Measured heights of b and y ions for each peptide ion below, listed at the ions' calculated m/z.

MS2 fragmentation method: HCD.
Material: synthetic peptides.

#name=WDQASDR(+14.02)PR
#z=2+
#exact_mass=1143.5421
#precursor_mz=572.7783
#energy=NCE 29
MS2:
175.119: 30 y1
272.172: 100 y2
302.114: 50 b2
358.196: 20 y6 2+
422.225: 999 y7 2+
430.172: 70 b3
442.288: 280 y3
479.739: 80 y8 2+
501.209: 20 b4
644.347: 20 y5
703.268: 90 b6
715.385: 20 y6
873.385: 30 b7
958.470: 20 y8

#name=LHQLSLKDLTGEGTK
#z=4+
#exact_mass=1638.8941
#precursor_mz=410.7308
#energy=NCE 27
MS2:
147.113: 300 y1
153.095: 20 y3 2+
246.127: 80 y5 2+
248.160: 110 y2
251.150: 470 b2
290.166: 90 b5 2+
305.182: 719 y3
379.209: 340 b3
410.756: 300 b7 2+
434.225: 170 y4
468.269: 609 b8 2+
474.753: 40 y9 2+
491.246: 999 y5
492.293: 90 b4
524.811: 380 b9 2+
531.295: 30 y10 2+
574.812: 60 y11 2+
575.335: 30 b10 2+
579.325: 130 b5
592.294: 40 y6
603.846: 20 b11 2+
668.367: 20 b12 2+
692.409: 160 b6
935.531: 30 b8

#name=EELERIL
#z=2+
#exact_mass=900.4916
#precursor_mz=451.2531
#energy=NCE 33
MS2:
132.102: 120 y1
245.186: 30 y2
259.092: 110 b2
322.211: 70 y5 2+
401.287: 420 y3
530.330: 919 y4
643.414: 999 y5
657.320: 30 b5
772.456: 70 y6

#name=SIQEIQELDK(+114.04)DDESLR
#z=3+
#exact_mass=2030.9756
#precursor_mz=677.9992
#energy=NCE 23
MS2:
175.119: 30 y1
201.123: 260 b2
288.203: 10 y2
329.182: 90 b3
375.235: 50 y3
458.225: 100 b4
488.738: 80 y7 2+
504.278: 50 y4
546.252: 120 y8 2+
571.309: 40 b5
602.794: 100 y9 2+
619.305: 80 y5
667.315: 110 y10 2+
699.367: 10 b6
731.344: 220 y11 2+
734.332: 120 y6
787.886: 310 y12 2+
828.410: 20 b7
852.408: 450 y13 2+
916.437: 999 y14 2+
976.469: 60 y7
1056.521: 10 b9
1091.496: 90 y8
1204.580: 50 y9
1333.623: 40 y10
1461.682: 10 y11

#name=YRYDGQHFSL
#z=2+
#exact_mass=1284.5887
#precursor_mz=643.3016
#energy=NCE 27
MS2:
110.071: 130 H immonium
132.102: 10 y1
219.134: 60 y2
320.172: 20 b2
366.202: 70 y3
460.704: 999 b7 2+
503.261: 70 y4
534.238: 779 b8 2+
577.754: 629 b9 2+
598.262: 160 b4
655.283: 30 b5
688.341: 50 y6
783.342: 410 b6
920.401: 390 b7
966.432: 30 y8
1067.469: 30 b8

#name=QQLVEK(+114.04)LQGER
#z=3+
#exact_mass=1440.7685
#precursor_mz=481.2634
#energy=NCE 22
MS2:
175.119: 40 y1
245.124: 60 y4 2+
257.124: 80 b2
301.666: 100 y5 2+
304.162: 40 y2
361.183: 689 y3
370.208: 60 b3
420.732: 20 b6 2+
422.735: 300 y6 2+
477.274: 70 b7 2+
487.257: 420 y7 2+
489.242: 999 y4
536.791: 380 y8 2+
541.304: 40 b8 2+
593.333: 400 y9 2+
598.320: 80 b5
602.326: 330 y5
844.464: 40 y6
953.541: 20 b7
973.506: 30 y7

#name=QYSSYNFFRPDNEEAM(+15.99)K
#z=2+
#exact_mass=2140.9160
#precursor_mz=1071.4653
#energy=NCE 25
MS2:
292.129: 400 b2
294.148: 599 y2
365.185: 599 y3
494.228: 400 y4
737.313: 999 y6
882.388: 200 y14 2+
925.904: 599 y15 2+
949.393: 799 y8
998.413: 400 b16 2+
1007.436: 200 y16 2+
1105.494: 400 y9
1193.537: 599 b9
1252.563: 200 y10
1405.617: 799 b11
1648.703: 200 b13
1777.745: 200 b14

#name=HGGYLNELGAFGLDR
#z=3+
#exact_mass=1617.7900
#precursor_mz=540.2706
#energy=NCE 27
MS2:
175.119: 70 y1
195.088: 10 b2
264.632: 20 b5 2+
290.146: 20 y2
304.164: 90 y5 2+
321.653: 50 b6 2+
339.682: 10 y6 2+
386.175: 150 b7 2+
403.230: 30 y3
415.172: 130 b4
424.735: 20 y8 2+
442.717: 60 b8 2+
460.251: 350 y4
471.227: 80 b9 2+
506.746: 10 b10 2+
528.257: 160 b5
607.320: 340 y5
642.299: 220 b6
678.357: 140 y6
735.378: 999 y7
771.342: 719 b7
848.462: 110 y8
884.426: 40 b8
941.448: 80 b9
977.505: 20 y9
1012.485: 100 b10

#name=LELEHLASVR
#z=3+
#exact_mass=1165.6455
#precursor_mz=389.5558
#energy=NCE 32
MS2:
175.119: 270 y1
243.134: 230 b2
274.187: 40 y2
341.703: 729 y6 2+
361.219: 250 y3
406.225: 90 y7 2+
432.257: 999 y4
462.767: 100 y8 2+
527.288: 50 y9 2+
545.341: 919 y5
622.320: 40 b5
682.399: 430 y6
811.442: 210 y7

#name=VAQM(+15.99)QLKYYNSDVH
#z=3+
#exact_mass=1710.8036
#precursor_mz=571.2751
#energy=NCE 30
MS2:
156.077: 989 y1
171.113: 370 b2
255.145: 549 y2
299.171: 80 b3
370.172: 60 y3
449.190: 40 y7 2+
457.204: 170 y4
489.758: 40 b8 2+
513.238: 130 y8 2+
569.780: 40 y9 2+
574.265: 60 b5
633.809: 120 y10 2+
687.349: 100 b6
707.327: 410 y11 2+
734.310: 240 y6
771.356: 669 y12 2+
806.875: 999 y13 2+
897.374: 260 y7
978.508: 40 b8
1025.469: 110 y8
1457.673: 70 b12

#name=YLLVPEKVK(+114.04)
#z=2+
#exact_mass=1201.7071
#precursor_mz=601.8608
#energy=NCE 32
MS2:
261.156: 50 y1
277.155: 679 b2
357.711: 150 y5 2+
360.224: 90 y2
390.239: 340 b3
488.319: 110 y3
489.307: 30 b4
617.362: 30 y4
714.414: 999 y5
715.403: 200 b6
813.483: 160 y6
926.567: 100 y7

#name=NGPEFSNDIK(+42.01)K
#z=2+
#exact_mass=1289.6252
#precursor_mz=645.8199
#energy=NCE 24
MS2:
147.113: 130 y1
172.072: 40 b2
269.124: 50 b3
317.218: 130 y2
398.167: 60 b4
430.302: 40 y3
545.235: 50 b5
545.329: 50 y4
560.288: 999 y9 2+
588.798: 340 y10 2+
659.372: 110 y5
746.404: 480 y6
861.337: 20 b8
893.473: 370 y7
974.421: 10 b9
1022.515: 80 y8
1119.568: 100 y9
1144.527: 30 b10
1176.589: 20 y10